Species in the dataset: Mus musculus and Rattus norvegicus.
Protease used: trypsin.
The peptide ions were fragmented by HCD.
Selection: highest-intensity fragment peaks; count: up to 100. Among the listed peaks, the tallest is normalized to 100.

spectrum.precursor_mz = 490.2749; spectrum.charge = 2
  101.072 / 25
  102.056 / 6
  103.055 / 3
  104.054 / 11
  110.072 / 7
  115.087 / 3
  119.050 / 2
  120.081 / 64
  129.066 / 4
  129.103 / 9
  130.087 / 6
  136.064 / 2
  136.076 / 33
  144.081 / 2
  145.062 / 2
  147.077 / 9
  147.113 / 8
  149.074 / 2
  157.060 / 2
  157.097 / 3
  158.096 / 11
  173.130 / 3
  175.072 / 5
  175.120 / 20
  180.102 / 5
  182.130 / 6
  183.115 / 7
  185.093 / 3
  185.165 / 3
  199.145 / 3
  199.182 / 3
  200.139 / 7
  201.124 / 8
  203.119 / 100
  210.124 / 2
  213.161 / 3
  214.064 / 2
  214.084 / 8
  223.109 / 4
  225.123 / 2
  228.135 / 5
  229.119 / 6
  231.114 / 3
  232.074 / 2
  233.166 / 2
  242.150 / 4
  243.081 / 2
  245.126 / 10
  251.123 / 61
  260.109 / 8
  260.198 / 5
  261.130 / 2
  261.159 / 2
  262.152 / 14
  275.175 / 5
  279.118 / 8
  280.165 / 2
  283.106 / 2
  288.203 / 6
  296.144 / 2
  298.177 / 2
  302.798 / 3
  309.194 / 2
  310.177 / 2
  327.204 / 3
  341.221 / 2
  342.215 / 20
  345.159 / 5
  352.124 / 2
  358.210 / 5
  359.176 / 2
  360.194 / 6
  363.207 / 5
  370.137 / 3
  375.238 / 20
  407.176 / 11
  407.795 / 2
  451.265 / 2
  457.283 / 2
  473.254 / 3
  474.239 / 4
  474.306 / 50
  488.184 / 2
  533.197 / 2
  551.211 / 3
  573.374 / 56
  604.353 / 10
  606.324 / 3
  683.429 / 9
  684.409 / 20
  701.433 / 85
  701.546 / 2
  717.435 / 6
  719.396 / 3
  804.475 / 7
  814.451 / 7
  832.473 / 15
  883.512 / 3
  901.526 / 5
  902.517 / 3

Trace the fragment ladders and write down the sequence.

Precursor at m/z 490.2749 and 2+, hence neutral mass 978.535 Da.

y ions: C-terminus first, starting mass water plus a proton (19.018):
y1 175.120: +156.102 = R
y2 262.152: +87.032 = S
y3 375.238: +113.086 = L/I
y4 474.306: +99.068 = V
y5 573.374: +99.068 = V
y6 701.433: +128.059 = Q
y7 832.473: +131.040 = M
Going from the last y ion to the whole peptide (MH+): 147.07 = F

b ions in order from the N-terminus, measured from a proton (1.007):
b2 279.118: +278.111 = possibly F + M
b3 407.176: +128.058 = Q

The sequence assigned to this spectrum is FMQVVLSR, and its computed mass is 978.532 Da. Note that the steps do not separate L from I.

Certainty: very strong
Interpreted peaks: imm(Q) (101.07); imm(M) (104.05); imm(F) (120.08); int. LS-CO (173.13); y1 (175.12); int. LS-H2O (183.12); int. VL-CO (185.17); int. VV (199.15); int. QV-CO (200.14); int. LS (201.12); int. VL (213.16); int. QV (228.14); y2-NH3 (245.13); a2 (251.12); int. MQ (260.11); y2 (262.15); b2 (279.12); int. QVV (327.20); y6-H2O++ (342.22); y3-NH3 (358.21); int. MQV (359.18); y3 (375.24); b3 (407.18); y4-NH3 (457.28); y4 (474.31); y5 (573.37); y6-H2O (683.43); y6-NH3 (684.41); y6 (701.43); y7 (832.47)